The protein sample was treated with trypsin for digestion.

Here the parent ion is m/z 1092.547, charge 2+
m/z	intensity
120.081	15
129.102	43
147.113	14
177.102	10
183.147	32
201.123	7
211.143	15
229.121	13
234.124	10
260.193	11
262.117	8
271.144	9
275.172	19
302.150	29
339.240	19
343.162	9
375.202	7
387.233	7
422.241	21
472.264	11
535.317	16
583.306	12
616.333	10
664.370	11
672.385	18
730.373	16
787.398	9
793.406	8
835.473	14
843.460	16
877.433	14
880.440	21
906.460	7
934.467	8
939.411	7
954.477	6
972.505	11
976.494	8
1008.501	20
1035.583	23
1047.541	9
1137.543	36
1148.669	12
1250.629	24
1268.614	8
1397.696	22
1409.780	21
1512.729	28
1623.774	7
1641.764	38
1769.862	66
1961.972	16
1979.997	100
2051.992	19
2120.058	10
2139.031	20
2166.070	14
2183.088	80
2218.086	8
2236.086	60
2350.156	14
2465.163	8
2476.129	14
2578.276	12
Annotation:
ion	m/z
y17	1980.00
y15	1769.86
y1-H2O	129.10
y14	1641.76
y10	1137.54
b3	302.15
y13	1512.73
y11	1250.63
y12	1397.70
y8	880.44
y4	422.24
y9	1008.50
internal PIK	339.24
y3	275.17
internal PIKEDF	730.37
y17-H2O	1961.97
internal PI	211.14
imm(F)	120.08
y1	147.11
internal PIKED	583.31
y6	664.37
a2	177.10
b9	1047.54
b7	787.40
y7	793.41
b8	934.47
y2-NH3	201.12
First choice: GFPIKEDFLEQSEELFGAK
Estimated probability: 99%
Mods: none
Formula: C101H150N22O32
Intensity explained: 52%
Bond coverage: 15 of 18